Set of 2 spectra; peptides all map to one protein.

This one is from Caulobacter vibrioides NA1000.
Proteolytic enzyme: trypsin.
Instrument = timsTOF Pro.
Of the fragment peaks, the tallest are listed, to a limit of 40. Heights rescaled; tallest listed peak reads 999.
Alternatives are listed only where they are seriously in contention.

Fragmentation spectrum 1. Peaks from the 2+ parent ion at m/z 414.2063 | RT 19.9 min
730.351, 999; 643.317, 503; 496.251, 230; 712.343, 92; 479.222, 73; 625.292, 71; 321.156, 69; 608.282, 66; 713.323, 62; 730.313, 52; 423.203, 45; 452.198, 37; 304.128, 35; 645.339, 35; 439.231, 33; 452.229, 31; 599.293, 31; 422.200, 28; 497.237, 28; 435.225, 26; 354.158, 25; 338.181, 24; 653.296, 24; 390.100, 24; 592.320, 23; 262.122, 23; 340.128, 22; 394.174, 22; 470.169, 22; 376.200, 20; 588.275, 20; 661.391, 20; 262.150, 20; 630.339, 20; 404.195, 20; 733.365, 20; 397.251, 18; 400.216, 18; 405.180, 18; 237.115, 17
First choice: PSFGTYR [99%]
Labelled peaks:
730.351, 999 y6; 643.317, 503 y5; 496.251, 230 y4; 712.343, 92 y6-H2O; 479.222, 73 y4-NH3; 625.292, 71 unknown; 321.156, 69 y2-NH3; 608.282, 66 unknown; 713.323, 62 y6-NH3; 730.313, 52 unknown; 423.203, 45 unknown; 452.198, 37 unknown; 304.128, 35 unknown; 645.339, 35 unknown; 439.231, 33 y3; 452.229, 31 unknown; 599.293, 31 unknown; 422.200, 28 y3-NH3; 497.237, 28 unknown; 435.225, 26 unknown; 354.158, 25 unknown; 338.181, 24 y2; 653.296, 24 b6; 390.100, 24 unknown; 592.320, 23 unknown; 262.122, 23 unknown; 340.128, 22 unknown; 394.174, 22 unknown; 470.169, 22 unknown; 376.200, 20 unknown; 588.275, 20 unknown; 661.391, 20 unknown; 262.150, 20 unknown; 630.339, 20 unknown; 404.195, 20 unknown; 733.365, 20 unknown; 397.251, 18 unknown; 400.216, 18 unknown; 405.180, 18 unknown; 237.115, 17 unknown

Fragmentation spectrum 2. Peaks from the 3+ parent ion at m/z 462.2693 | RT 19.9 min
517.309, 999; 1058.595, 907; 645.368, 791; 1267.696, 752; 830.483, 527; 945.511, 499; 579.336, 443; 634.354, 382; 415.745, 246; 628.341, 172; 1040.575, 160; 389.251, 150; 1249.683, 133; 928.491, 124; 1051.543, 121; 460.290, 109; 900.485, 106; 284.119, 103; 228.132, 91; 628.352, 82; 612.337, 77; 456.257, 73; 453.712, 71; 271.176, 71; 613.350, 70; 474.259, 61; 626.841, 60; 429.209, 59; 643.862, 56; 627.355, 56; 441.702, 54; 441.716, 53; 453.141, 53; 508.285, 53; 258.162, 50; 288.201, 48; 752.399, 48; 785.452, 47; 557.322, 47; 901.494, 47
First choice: VQVLDK[Carbamidomethyl]QGATIR [90%]
Labelled peaks:
517.309, 999 y5; 1058.595, 907 y9; 645.368, 791 y6; 1267.696, 752 unknown; 830.483, 527 y7; 945.511, 499 y8; 579.336, 443 y10^2; 634.354, 382 y11-H2O^2; 415.745, 246 y7^2; 628.341, 172 y6-NH3; 1040.575, 160 y9-H2O; 389.251, 150 y3; 1249.683, 133 unknown; 928.491, 124 y8-NH3; 1051.543, 121 unknown; 460.290, 109 y4; 900.485, 106 unknown; 284.119, 103 unknown; 228.132, 91 b2; 628.352, 82 unknown; 612.337, 77 unknown; 456.257, 73 unknown; 453.712, 71 unknown; 271.176, 71 y2-NH3; 613.350, 70 unknown; 474.259, 61 unknown; 626.841, 60 unknown; 429.209, 59 int(DK[Carbamidomethyl]Q); 643.862, 56 unknown; 627.355, 56 y6-H2O; 441.702, 54 unknown; 441.716, 53 unknown; 453.141, 53 unknown; 508.285, 53 unknown; 258.162, 50 unknown; 288.201, 48 y2; 752.399, 48 unknown; 785.452, 47 unknown; 557.322, 47 unknown; 901.494, 47 unknown

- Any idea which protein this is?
  TonB-dependent outer membrane receptor ChvT (chvT, A0A0H3CCA6).

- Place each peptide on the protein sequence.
  PSFGTYR (331-337), VQVLDKQGATIR (561-572).

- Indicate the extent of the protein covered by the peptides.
  Of the 1093 residues in the protein, the peptides cover 19, or 2%.